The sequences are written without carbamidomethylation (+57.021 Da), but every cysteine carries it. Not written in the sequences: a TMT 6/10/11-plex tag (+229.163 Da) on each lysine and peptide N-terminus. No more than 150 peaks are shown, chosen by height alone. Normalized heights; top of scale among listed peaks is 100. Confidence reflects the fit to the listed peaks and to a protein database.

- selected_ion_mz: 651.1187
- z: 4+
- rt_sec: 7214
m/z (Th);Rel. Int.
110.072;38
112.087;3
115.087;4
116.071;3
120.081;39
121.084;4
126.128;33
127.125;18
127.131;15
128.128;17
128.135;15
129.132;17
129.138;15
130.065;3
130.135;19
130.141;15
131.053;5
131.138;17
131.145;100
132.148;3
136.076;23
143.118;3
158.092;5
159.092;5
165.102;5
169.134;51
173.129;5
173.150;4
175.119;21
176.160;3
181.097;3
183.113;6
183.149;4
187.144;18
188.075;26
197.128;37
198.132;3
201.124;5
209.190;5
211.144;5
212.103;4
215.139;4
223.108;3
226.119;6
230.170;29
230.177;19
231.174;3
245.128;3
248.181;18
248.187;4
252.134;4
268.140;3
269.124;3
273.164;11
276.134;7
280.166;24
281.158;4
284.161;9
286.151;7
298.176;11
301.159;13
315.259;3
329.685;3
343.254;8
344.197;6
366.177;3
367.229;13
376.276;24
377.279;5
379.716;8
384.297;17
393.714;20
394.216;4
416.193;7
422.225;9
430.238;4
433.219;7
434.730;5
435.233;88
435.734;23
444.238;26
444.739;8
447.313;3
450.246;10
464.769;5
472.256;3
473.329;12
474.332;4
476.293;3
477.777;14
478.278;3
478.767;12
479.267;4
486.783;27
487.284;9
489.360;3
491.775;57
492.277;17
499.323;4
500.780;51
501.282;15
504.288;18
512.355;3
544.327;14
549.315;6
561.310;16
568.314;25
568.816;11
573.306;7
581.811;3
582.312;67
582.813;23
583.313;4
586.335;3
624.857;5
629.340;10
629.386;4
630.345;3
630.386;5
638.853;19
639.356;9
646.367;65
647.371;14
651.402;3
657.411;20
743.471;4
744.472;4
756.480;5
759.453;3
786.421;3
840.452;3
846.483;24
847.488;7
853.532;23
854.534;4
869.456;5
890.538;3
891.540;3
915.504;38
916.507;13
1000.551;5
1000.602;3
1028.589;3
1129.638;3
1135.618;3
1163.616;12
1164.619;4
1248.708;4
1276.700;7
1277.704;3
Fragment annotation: H immonium 110.07; R-NH3 immonium 112.09; F immonium 120.08; F immonium M+1 121.08; reporter 126.13; reporter 127.13; reporter 127.13; reporter 128.13; reporter 128.14; reporter 129.13; reporter 129.14; reporter 130.14; reporter 130.14; reporter 131.14; reporter 131.15; reporter M+1 132.15; Y immonium 136.08; y1-NH3 158.09; internal-LS[Dehydrated]-H2O 165.10; internal-PV-CO 169.13; internal-VT-CO 173.13; y1 175.12; internal-LS[Dehydrated] 183.11; internal-LP-CO 183.15; internal-TL-CO 187.14; internal-PV 197.13; internal-PV M+1 198.13; internal-VT 201.12; internal-LP 211.14; internal-TL 215.14; internal-PQ 226.12; intact tag 230.17; intact tag M+1 231.17; internal-FQ 276.13; internal-PVT-H2O 280.17; b3^2 281.16; internal-TLS[Dehydrated] 284.16; y2-NH3 286.15; internal-PVT 298.18; b4^2 329.69; internal-PVF 344.20; b1 367.23; b5^2 393.71; b5^2 M+1 394.22; y3-NH3 433.22; b6-H2O^2 435.23; b6-H2O^2 M+1 435.73; b6^2 444.24; b6^2 M+1 444.74; y3 450.25; internal-PVFQ 472.26; a2 476.29; b7-H2O^2 491.78; b7-H2O^2 M+1 492.28; b7^2 500.78; b7^2 M+1 501.28; b2 504.29; y4 549.32; b3 561.31; b8-H2O^2 573.31; b8^2 582.31; b8^2 M+1 582.81; b8^2 M+2 583.31; y5-NH3 629.34; y5-NH3 M+1 630.35; b9^2 638.85; b9^2 M+1 639.36; y5 646.37; y5 M+1 647.37; y6 759.45; b5 786.42; y7 846.48; y7 M+1 847.49; b6-H2O 869.46; y8 915.50; y8 M+1 916.51; b7 1000.55; y9 1028.59; y10 1129.64; a8 1135.62; b8 1163.62; b8 M+1 1164.62; a9 1248.71; b9 1276.70; b9 M+1 1277.70
Suggested sequence: HHGPQTLYLPVTLS[Dehydrated]SIPVFQR - 85%; alternatively other - 15%
PTMs: dehydration on S14
Formula: C119[13C]4H190N31[15N]O30
Theoretical neutral mass: 2600.4430 Da
Precursor mass error: +1.0 ppm
Matched intensity: 74%
Cleavages seen: 18 of 20
Order taken from the database: P10-V11, F19-Q20

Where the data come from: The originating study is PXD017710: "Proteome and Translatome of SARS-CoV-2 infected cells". Sample: Homo sapiens. Recorded for this sample: run type: fraction series; material: cells; fraction: 8. The sample was digested using trypsin. Spectra were recorded on Q Exactive HF using HCD fragmentation.